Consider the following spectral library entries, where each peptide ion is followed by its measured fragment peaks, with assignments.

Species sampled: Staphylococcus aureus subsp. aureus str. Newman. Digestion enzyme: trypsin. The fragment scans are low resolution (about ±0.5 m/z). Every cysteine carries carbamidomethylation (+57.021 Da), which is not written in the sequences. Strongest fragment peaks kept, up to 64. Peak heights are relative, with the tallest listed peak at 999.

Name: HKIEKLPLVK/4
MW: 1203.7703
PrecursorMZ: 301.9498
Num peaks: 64
110.1 22
120.2 10
129.1 112 y1-H2O+
130.1 53
134.1 24
147.1 82 y1+
155.2 12
169.1 16
174.2 21
175.1 32
176.2 21
181.2 13
183.2 31
185.1 58
186.2 18
193.1 13
202.1 29
208.2 25
209.1 20
210.2 17
211.2 25
212.5 14
213.3 41
214.3 18
217.1 12
222.2 12
227.4 12
228.5 175
229.2 58
230.3 16
231.5 21
232.3 12
233.2 15
234.2 28
235.6 11
238.1 71 a2+
241.3 118
242.3 16
243.5 46
244.5 50
245.3 20
246.2 277 y2+
247.2 22
249.3 14
273.6 336
283.0 217 b7+++
292.5 115
311.3 999
320.7 167 b8+++
344.4 162
352.9 66
359.5 292 y3+
366.4 161 b6-H2O++
375.4 304 b6++
409.5 67
423.9 195 b7++
432.0 73
456.4 56 y4+
480.6 140 b8++
489.5 13
502.4 18
503.4 25
508.4 15
530.1 16
Probability correct: 98%